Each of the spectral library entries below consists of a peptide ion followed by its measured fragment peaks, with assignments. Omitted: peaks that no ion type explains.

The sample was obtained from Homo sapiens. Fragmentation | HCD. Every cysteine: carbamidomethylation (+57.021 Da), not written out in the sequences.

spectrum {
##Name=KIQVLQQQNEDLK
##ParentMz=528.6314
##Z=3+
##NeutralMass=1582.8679
Peak  mz  relative abundance [%]  ion
1  129.10  100.00  y_1-18
2  130.09  30.71  y_1-17
3  147.11  48.05  y_1
4  201.12  29.69  int(DL-28)
5  228.14  31.57  int(QV)
6  229.12  21.94  int(DL)
7  242.15  31.54  int(IQ)
8  244.09  17.86  int(NE)
9  260.20  76.27  y_2
10  341.22  42.70  int(IQV)
11  352.24  20.54  b_3-18
12  353.22  17.97  b_3-17
13  359.12  28.54  int(NED)
14  370.25  19.34  b_3
15  375.22  24.71  y_3
16  469.32  97.27  b_4
17  504.27  15.91  y_4
18  582.40  60.35  b_5
19  618.31  60.30  y_5
20  710.46  22.46  b_6
21  728.36  19.25  y_6-18
22  729.35  31.74  y_6-17
23  857.41  33.20  y_7-17
}
Estimated confidence: 99%